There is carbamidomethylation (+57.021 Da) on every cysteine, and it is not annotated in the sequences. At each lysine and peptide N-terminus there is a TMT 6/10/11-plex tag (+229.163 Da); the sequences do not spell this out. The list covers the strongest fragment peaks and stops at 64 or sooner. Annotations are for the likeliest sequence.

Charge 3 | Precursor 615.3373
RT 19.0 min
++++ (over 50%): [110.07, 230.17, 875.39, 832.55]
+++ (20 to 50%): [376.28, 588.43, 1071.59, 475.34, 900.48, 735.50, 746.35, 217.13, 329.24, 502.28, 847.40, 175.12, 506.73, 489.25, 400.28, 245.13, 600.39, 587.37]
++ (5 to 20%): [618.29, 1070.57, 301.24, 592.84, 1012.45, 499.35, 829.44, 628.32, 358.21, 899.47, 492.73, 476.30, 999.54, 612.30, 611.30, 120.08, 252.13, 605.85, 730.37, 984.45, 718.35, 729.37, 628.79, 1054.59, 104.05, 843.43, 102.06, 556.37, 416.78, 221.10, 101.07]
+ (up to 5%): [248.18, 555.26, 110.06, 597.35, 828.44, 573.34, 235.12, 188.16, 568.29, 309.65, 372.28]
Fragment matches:
imm H	110.07
whole tag	230.17
b6	875.39
y5	832.55
y1	376.28
y3	588.43
y2	475.34
y4	735.50
b5	746.35
internal PF-CO	217.13
a6	847.40
b7++	506.73
b3	489.25
internal PF	245.13
b4	618.29
b7	1012.45
internal PFL	358.21
imm F	120.08
a7	984.45
a5	718.35
b9++	628.79
imm E	102.06
y5++	416.78
imm Q	101.07
b8++	555.26
internal HP	235.12
Rank 1: GSDEQEHPFLVK 0.99
Modified residues: only the fixed ones
Elemental formula: C77[13C]8H132N18[15N]2O25
Calculated monoisotopic mass: 1842.9882 Da
Precursor mass error: +1.0 ppm
Share of listed intensity explained: 60%
Measured neutral mass: 1842.990 Da
Order not shown by the fragments: G1-D3
Looks chimeric with: VAVTPPGMAR, charge 2, m/z 614.36; its peaks: y1 175.12, b2 400.28, b3 499.35, b4 600.39, y6 628.32, y7 729.37, y8 828.44, y9 899.47

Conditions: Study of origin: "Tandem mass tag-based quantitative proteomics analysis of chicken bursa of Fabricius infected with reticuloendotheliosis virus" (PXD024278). Sampled organism(s): Gallus gallus. Bursa ground in liquid nitrogen, TCA/acetone precipitation, SDS lysis, trypsin digestion, TMT labelling and pooling, high-pH reversed-phase fractionation into 6 fractions; nanoLC (EASY-nLC 1000) Q Exactive Plus DDA. The sample: strain: specific-pathogen-free chicken; material: bursa of Fabricius; fraction: 5. Protease: trypsin. Fragmentation was carried out by HCD, with Q Exactive Plus as the instrument.